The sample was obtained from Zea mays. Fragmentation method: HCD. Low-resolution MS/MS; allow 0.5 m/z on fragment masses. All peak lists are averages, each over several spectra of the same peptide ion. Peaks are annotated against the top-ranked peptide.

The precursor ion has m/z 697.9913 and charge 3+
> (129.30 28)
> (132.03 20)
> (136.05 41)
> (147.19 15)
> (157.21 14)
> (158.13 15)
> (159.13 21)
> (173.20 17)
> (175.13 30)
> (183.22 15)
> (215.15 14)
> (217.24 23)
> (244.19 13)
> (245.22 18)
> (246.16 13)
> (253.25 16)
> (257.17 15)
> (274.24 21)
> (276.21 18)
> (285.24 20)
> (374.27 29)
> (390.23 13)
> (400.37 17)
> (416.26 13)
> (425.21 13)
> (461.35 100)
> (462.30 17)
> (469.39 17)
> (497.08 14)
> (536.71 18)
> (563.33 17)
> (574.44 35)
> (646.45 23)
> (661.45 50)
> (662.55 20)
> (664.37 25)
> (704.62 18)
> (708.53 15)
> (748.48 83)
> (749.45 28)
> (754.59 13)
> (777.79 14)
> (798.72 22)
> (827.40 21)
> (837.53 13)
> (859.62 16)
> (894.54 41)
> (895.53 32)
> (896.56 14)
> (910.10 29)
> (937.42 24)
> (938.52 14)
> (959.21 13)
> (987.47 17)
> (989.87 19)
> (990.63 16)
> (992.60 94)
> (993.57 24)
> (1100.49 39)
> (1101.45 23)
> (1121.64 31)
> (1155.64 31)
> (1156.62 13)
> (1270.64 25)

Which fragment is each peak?
y1 175.13; y4 374.27; y5 461.35; y6 574.44; y7 661.45; y8 748.48; y10 992.60; y10++ 497.08; y11 1155.64; y12 1270.64; y13++ 704.62; y14++ 777.79; y15++ 859.62; y16++ 910.10; y17++ 989.87; b2 274.24; b7 937.42; b7++ 469.39; b8 1100.49; y1-H2O 157.21; y1-NH3 158.13; y2-NH3 215.15; y3-H2O 285.24; Imm-Y 136.05; y5 13C 462.30; y7 13C 662.55; y8 13C 749.45; b7 13C 938.52; y10 13C 993.57; b8 13C 1101.45; y11 13C 1156.62

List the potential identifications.
IC[+57.0215]TYFHDYPFSSLSAAGR
P(correct): 99%

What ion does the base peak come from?
m/z: 461.35 | Ion: y5 | Description: the last 5 residues (SAAGR), charge 1+

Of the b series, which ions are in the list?
b2, b7 and b8.

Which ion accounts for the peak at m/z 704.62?
m/z 704.62 is y13++: the last 13 residues (HDYPFSSLSAAGR), charge 2+.